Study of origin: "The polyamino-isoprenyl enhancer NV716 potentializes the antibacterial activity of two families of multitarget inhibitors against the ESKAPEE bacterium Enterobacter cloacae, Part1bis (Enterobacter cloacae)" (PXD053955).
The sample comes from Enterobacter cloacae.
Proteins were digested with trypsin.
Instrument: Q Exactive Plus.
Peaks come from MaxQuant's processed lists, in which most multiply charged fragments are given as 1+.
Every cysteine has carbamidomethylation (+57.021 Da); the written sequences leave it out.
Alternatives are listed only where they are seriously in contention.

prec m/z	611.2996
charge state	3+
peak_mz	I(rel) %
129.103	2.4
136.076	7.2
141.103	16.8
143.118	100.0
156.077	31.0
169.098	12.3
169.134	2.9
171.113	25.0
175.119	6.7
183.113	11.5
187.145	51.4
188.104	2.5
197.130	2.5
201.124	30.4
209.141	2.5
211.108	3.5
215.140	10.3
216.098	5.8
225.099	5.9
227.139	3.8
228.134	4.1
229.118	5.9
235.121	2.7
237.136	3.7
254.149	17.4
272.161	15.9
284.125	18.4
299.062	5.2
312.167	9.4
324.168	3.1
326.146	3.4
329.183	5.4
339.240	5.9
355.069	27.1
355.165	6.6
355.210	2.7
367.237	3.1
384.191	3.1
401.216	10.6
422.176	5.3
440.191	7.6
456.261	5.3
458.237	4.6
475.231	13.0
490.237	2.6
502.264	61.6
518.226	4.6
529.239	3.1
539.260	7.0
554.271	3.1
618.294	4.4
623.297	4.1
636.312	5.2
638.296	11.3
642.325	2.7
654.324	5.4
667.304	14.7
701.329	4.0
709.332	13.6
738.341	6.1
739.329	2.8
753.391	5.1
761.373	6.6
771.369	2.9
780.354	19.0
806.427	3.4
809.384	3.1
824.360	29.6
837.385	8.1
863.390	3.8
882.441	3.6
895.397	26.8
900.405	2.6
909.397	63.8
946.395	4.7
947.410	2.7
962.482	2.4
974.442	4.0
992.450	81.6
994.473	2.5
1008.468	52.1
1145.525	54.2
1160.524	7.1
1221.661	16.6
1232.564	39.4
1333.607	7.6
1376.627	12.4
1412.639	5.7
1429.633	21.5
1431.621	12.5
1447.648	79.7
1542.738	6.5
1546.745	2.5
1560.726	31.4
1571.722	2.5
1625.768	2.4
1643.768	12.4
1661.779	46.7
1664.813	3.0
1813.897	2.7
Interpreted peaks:
175.119,y1
401.216,y3
502.264,y4
780.354,y6
909.397,y7
1008.468,y8
1145.525,y9
1232.564,y10
1333.607,y11
667.304,y11(2+)
1447.648,y12
1560.726,y13
1661.779,y14
171.113,b2
272.161,b3
384.191,y3-NH3
1429.633,y12-H2O
1643.768,y14-H2O
254.149,b3-H2O
367.237,b4-H2O
143.118,a2
187.145,internal-IT-CO
188.104,internal-NT-CO
197.130,internal-IT-H2O
201.124,internal-VE-CO
209.141,internal-HV-CO
211.108,internal-VE-H2O
215.140,internal-IT
216.098,internal-NT
225.099,internal-SH
228.134,internal-IN
229.118,internal-VE
237.136,internal-HV
324.168,internal-SHV
326.146,internal-TSH
329.183,internal-TIN
440.191,internal-NTSH
529.239,internal-HVEY
136.076,Imm-Y
Match: GITINTSHVEYDTPT(+27.99)R
Conf.: 85%
Mods: formylation on T15; Formula: C78H122N22O29; Theoretical neutral mass: 1830.8748 Da; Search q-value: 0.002; Neutral mass: 1830.877 Da; Order not shown by the fragments: G1-I2, Y11-D12, P14-T15